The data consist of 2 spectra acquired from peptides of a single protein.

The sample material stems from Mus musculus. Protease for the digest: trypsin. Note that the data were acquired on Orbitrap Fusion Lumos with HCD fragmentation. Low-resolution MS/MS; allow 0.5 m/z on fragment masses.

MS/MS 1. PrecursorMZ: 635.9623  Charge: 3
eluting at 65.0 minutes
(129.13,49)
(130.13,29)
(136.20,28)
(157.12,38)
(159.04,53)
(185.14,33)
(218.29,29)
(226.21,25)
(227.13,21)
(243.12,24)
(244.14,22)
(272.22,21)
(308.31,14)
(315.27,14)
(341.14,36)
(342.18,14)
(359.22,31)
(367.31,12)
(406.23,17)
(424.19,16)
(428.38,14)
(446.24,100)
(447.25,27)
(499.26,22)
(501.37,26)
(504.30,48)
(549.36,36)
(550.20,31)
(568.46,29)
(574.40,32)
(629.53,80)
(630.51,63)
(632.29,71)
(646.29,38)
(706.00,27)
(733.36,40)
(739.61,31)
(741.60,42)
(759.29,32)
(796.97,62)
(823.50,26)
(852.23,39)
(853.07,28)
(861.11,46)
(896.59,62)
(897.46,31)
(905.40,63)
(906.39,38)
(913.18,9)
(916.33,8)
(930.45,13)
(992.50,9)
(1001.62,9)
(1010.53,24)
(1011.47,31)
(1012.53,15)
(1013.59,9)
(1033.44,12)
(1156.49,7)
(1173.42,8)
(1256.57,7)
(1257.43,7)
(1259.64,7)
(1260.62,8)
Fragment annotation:
y1-H2O	157.12
immonium W	159.04
b3	226.21
y2	272.22
b4	341.14
y3	359.22
y6²⁺	367.31
b5-H2O	424.19
b9-H2O²⁺	428.38
y4	446.24
y4+i	447.25
b6	499.26
b10²⁺	501.37
y10²⁺	574.40
y5	632.29
b7	646.29
y6	733.36
b8	759.29
y8	905.40
y8+i	906.39
y9	1033.44
b12-NH3	1156.49
b12	1173.42
b13-H2O	1256.57
b13-H2O+i	1257.43
y11	1260.62
Peptide call: GPADTGFLNQGDTWSSPR
Assignment confidence: almost certain

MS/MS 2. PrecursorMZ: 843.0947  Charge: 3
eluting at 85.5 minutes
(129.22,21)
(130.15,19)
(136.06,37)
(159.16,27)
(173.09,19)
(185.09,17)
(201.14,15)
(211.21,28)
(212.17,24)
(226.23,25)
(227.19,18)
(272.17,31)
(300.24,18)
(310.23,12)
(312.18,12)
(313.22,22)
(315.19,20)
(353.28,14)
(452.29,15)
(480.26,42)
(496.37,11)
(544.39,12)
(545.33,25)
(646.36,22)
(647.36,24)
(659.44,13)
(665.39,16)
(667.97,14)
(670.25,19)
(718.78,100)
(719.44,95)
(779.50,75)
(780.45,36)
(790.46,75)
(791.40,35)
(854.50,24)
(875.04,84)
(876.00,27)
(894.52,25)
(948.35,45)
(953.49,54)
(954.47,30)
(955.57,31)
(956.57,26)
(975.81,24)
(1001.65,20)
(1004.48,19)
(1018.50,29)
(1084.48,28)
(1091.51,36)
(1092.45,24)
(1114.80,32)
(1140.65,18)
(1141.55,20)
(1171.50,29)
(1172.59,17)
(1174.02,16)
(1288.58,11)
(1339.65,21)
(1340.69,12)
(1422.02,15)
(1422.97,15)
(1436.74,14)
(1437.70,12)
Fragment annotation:
immonium Y	136.06
immonium W	159.16
y3²⁺	201.14
a2	272.17
b2	300.24
y5	545.33
y6	646.36
y14²⁺	718.78
y8	790.46
y8+i	791.40
y17²⁺	875.04
y9	953.49
y9+i	954.47
y20²⁺	1001.65
b9	1004.48
y10	1084.48
b10	1091.51
b10+i	1092.45
y22²⁺	1114.80
y11	1171.50
y11+i	1172.59
y13	1339.65
y13+i	1340.69
y14	1436.74
y14+i	1437.70
Peptide call: WLPEGPVPQSPPASMYGSTGSLIR
Assignment confidence: almost certain

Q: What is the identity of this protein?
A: PH and SEC7 domain-containing protein 1 (Psd, Q5DTT2).

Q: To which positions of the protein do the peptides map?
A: WLPEGPVPQSPPASMYGSTGSLIR (25-48), GPADTGFLNQGDTWSSPR (209-226).

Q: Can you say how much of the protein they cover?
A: The coverage comes to 42 of 1024 residues, or 4%.